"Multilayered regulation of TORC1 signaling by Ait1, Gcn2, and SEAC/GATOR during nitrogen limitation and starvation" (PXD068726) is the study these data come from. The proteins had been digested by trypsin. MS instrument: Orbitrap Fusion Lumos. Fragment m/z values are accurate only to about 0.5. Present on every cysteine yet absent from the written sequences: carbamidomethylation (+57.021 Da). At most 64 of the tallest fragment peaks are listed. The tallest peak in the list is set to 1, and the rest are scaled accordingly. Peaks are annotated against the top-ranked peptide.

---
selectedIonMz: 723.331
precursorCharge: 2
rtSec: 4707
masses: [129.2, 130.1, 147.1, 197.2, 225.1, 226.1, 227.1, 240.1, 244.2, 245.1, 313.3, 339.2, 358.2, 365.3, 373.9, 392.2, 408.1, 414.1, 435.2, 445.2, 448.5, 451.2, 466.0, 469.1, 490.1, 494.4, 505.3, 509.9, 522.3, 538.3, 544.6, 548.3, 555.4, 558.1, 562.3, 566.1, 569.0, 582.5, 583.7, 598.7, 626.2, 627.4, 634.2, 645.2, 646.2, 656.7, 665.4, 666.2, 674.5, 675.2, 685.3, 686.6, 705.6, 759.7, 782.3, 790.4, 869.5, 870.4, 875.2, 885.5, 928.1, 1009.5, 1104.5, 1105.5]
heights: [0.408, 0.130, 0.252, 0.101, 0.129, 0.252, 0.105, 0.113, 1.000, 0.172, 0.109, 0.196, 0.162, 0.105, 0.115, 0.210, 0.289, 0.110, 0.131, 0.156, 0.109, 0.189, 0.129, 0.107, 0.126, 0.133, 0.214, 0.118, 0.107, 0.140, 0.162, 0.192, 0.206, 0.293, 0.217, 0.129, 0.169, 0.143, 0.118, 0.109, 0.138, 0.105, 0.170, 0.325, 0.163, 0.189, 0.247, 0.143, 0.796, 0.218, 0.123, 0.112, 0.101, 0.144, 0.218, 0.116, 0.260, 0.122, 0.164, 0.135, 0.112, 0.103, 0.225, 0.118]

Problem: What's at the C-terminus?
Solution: Lysine, symbol K.

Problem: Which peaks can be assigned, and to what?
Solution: [(147.1, "y1"), (244.2, "y2"), (358.2, "y3"), (445.2, "y4"), (645.2, "y6"), (782.3, "y7"), (869.5, "y8"), (435.2, "y8^2+"), (225.1, "b2"), (339.2, "b3"), (129.2, "y1-H2O"), (226.1, "y2-H2O"), (1009.5, "y10-H3PO4"), (408.1, "b4-H3PO4"), (790.4, "b8-H3PO4"), (1104.5, "b11-H3PO4"), (197.2, "a2"), (674.5, "parent-H3PO4^2+"), (870.4, "y8 isotope"), (1105.5, "b11-H3PO4 isotope")]

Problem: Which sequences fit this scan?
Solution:
- [-17.0265]-QINS[+79.9663]ASHSLSNPK - firm

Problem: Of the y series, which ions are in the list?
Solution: y1, y2, y3, y4, y6, y7 and y8.

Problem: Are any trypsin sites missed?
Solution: None present.

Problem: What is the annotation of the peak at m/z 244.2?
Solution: mz=244.2; ion=y2; description=the last 2 residues (PK), charge 1+